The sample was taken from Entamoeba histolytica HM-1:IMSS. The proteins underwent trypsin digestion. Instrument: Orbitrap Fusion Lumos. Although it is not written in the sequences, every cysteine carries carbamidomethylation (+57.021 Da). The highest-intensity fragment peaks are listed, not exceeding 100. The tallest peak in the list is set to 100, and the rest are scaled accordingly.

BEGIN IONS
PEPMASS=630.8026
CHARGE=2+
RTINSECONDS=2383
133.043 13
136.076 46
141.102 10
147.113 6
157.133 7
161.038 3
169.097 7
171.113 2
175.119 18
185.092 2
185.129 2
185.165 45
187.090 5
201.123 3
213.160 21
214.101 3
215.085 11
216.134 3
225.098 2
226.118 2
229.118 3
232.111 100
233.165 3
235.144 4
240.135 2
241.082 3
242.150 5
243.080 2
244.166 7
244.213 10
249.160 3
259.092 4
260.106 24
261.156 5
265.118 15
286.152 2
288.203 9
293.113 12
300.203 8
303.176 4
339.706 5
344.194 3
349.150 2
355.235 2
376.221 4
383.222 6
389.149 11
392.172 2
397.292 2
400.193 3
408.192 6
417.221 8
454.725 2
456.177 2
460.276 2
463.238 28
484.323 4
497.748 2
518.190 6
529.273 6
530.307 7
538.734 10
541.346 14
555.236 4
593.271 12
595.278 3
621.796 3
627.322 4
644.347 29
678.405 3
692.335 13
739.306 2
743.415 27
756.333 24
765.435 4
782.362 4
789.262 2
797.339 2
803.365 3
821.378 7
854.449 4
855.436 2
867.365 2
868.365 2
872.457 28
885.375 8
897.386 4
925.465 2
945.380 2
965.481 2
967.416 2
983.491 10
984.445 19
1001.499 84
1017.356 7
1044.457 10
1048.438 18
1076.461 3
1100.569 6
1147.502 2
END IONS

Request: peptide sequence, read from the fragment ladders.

Charge 2+ and m/z 630.8026 put the neutral mass of the precursor at 1259.591 Da.

y ions, from the C-terminus, starting at water plus a proton (19.018):
y1 175.119: +156.101 = R
y2 303.176: +128.057 = Q
y3 417.221: +114.045 = N
y4 530.307: +113.086 = L/I
y5 644.347: +114.040 = N
y6 743.415: +99.068 = V
y7 872.457: +129.042 = E
y8 1001.499: +129.042 = E
y9 1100.569: +99.070 = V
What is left from the last y ion to MH+: 160.03 = C(+57.02)

b ions: N-terminus first, starting mass one proton (1.007):
b2 260.106: +259.099 = tentatively C(+57.02) + V, or M + Q, order unknown
b3 389.149: +129.043 = E
b4 518.190: +129.041 = E

The spectrum is assigned to CVEEVNLNQR, calculated mass 1259.593 Da. Telling L from I takes more than these masses.

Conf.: 0.99
Ion assignments:
133.04,a1
175.12,y1
201.12,internal-VE-CO
229.12,internal-VE
232.11,a2
241.08,internal-EE-H2O
259.09,internal-EE
260.11,b2
286.15,y2-NH3
303.18,y2
389.15,b3
400.19,y3-NH3
417.22,y3
518.19,b4
530.31,y4
621.80,precursor-H2O^2
627.32,y5-NH3
644.35,y5
743.42,y6
854.45,y7-H2O
855.44,y7-NH3
872.46,y7
983.49,y8-H2O
1001.50,y8
1100.57,y9